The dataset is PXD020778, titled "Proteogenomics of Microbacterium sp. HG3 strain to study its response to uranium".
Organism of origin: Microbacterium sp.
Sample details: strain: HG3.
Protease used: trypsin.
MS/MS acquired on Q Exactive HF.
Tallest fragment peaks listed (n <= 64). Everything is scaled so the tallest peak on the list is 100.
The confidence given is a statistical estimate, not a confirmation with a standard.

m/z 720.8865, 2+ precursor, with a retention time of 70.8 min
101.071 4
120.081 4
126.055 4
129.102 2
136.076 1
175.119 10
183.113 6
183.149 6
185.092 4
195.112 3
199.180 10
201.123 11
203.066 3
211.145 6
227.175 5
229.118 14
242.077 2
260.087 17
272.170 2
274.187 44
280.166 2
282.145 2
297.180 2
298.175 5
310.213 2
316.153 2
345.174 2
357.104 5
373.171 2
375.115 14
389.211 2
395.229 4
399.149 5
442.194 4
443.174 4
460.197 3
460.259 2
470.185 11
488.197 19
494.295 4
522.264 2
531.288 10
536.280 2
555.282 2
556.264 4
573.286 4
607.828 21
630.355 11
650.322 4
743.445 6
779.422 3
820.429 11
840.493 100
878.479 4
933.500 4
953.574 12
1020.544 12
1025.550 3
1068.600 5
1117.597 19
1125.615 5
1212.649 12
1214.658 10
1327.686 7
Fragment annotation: 175.12 is y1 +R, 274.19 is y2 +V, 389.21 is y3 +D, 460.26 is y4 +A, 531.29 is y5 +A, 630.36 is y6 +V, 743.45 is y7 +I, 840.49 is y8 +P, 953.57 is y9 +L, 1068.60 is y10 +D, 1125.62 is y11 +G, 1212.65 is y12 +S, 1327.69 is y13 +D, 229.12 is b2 +ID, 316.15 is b3 +S, 373.17 is b4 +G, 488.20 is b5 +D, 470.19 is b5-H2O, 201.12 is a2, 345.17 is a4, 183.15 is internal LP-CO, 203.07 is internal DS, 211.15 is internal LP, 242.08 is internal DSG-H2O, 260.09 is internal DSG, 310.21 is internal PIV, 375.12 is internal DSGD
Proposed peptide: IDSGDLPIVAADVR (very high)
PTMs: none; Formula: C62H105N17O22; Bond coverage: 13 of 13; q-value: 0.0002; Observed mass: 1439.758 Da; Order taken from the database: none
Looks chimeric with: LLPPSLVAQYSPR (2+, m/z 720.91): 227.18 is b2, 272.17 is y2, 522.26 is y4, 650.32 is y5, 820.43 is y7, 1020.54 is y9, 1117.60 is y10, 1214.66 is y11